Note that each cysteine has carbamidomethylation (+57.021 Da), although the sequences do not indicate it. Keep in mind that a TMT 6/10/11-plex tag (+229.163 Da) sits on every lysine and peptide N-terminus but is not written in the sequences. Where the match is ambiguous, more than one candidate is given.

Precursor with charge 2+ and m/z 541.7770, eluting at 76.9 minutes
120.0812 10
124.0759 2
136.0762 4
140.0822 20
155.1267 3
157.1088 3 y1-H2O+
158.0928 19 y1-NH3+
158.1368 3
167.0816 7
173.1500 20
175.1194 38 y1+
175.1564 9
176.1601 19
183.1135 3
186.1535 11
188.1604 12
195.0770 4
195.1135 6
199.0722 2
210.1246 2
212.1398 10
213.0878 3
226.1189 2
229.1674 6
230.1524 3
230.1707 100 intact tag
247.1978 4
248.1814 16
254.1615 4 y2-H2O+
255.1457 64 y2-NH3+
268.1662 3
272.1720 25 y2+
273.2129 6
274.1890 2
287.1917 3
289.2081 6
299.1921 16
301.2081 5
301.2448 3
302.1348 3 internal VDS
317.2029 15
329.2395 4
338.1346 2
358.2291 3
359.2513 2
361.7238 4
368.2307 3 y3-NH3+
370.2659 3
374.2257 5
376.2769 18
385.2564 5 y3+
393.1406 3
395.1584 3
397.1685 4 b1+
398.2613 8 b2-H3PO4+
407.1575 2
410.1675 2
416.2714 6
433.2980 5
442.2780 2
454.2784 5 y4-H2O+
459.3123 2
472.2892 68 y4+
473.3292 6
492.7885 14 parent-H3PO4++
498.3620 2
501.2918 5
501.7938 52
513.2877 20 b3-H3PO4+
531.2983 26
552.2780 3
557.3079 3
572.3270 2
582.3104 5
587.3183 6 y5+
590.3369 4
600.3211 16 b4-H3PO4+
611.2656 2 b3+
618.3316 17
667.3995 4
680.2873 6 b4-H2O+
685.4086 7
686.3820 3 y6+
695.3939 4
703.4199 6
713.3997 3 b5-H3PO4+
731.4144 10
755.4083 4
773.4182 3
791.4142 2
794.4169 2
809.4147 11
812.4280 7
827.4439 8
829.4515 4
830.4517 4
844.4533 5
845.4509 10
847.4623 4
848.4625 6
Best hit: S[+79.9663]VDSLPR
Posterior probability: 99%
Chemical formula: C40[13C]4H77N11[15N]O17P | Matched intensity: 44% | Cleavages seen: 6 of 6 | Source protein: Calmodulin-regulated spectrin-associated protein 2 (Camsap2, Q8C1B1) | Position in protein: 981-987 | Taxon: Mus musculus | Observed mass: 1081.539 Da

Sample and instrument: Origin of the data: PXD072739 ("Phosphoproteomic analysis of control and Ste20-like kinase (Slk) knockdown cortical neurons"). Derived from Mus musculus. Experimental condition: material: cultured cortical neurons; time: 14-15 days in vitro; medium: Basal Medium Eagle with B-27, FBS, glucose, L-glutamine; extract: phosphopeptide enrichment; mixed conditions: control vector (channels 126-128C) and Slk knockdown shRNA (channels 129N-131). Digested with trypsin. Instrument: Q Exactive (fragmentation by HCD).